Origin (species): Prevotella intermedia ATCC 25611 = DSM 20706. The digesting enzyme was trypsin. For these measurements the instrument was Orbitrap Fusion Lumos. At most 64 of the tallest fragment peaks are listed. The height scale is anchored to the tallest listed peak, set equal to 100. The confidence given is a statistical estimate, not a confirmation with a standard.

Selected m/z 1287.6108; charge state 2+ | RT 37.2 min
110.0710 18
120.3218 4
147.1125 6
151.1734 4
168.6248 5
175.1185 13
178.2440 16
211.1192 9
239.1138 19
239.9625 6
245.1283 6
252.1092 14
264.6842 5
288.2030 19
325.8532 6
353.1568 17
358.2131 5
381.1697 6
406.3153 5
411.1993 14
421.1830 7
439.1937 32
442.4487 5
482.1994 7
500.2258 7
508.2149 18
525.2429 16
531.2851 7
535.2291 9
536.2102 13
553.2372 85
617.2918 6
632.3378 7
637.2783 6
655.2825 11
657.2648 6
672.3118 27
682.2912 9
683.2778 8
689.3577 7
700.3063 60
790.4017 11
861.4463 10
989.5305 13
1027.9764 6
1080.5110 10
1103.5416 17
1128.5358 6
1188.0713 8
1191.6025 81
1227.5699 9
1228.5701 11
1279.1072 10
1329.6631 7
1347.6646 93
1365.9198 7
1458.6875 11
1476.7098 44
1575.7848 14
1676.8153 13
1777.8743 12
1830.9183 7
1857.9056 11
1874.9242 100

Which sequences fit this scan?
AETHNFPTTVEPFNGAATGTGGEIR
Probability: 0.99

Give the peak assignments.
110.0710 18 imm(H)
120.3218 4 ?
147.1125 6 ?
151.1734 4 ?
168.6248 5 ?
175.1185 13 y1
178.2440 16 ?
211.1192 9 int(TH-CO)
239.1138 19 int(TH)
239.9625 6 ?
245.1283 6 int(FP)
252.1092 14 int(HN)
264.6842 5 ?
288.2030 19 y2
325.8532 6 ?
353.1568 17 int(THN)
358.2131 5 ?
381.1697 6 ?
406.3153 5 ?
411.1993 14 a4
421.1830 7 b4-H2O
439.1937 32 b4
442.4487 5 ?
482.1994 7 int(ETHN)
500.2258 7 int(THNF)
508.2149 18 ?
525.2429 16 a5
531.2851 7 y5
535.2291 9 b5-H2O
536.2102 13 b5-NH3
553.2372 85 b5
617.2918 6 y13-NH3^2
632.3378 7 y6
637.2783 6 ?
655.2825 11 ?
657.2648 6 ?
672.3118 27 a6
682.2912 9 b6-H2O
683.2778 8 b6-NH3
689.3577 7 y7
700.3063 60 b6
790.4017 11 y8
861.4463 10 y9
989.5305 13 ?
1027.9764 6 ?
1080.5110 10 b10-H2O
1103.5416 17 y12
1128.5358 6 y22-NH3^2
1188.0713 8 ?
1191.6025 81 ?
1227.5699 9 b11
1228.5701 11 b11 M+1
1279.1072 10 precursor-NH3^2
1329.6631 7 y14-H2O
1347.6646 93 y14
1365.9198 7 ?
1458.6875 11 y15-H2O
1476.7098 44 y15
1575.7848 14 y16
1676.8153 13 y17
1777.8743 12 y18
1830.9183 7 ?
1857.9056 11 y19-NH3
1874.9242 100 y19

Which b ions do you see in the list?
b4, b5, b6 and b11.

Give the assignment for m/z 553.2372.
m/z 553.2372 is b5: the first 5 residues (AETHN), charge 1+.

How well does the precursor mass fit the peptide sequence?
-2.9 ppm, based on a calculated m/z of 1287.6146.

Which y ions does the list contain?
y1, y2, y5, y6, y7, y8, y9, y12, y14, y15, y16, y17, y18 and y19.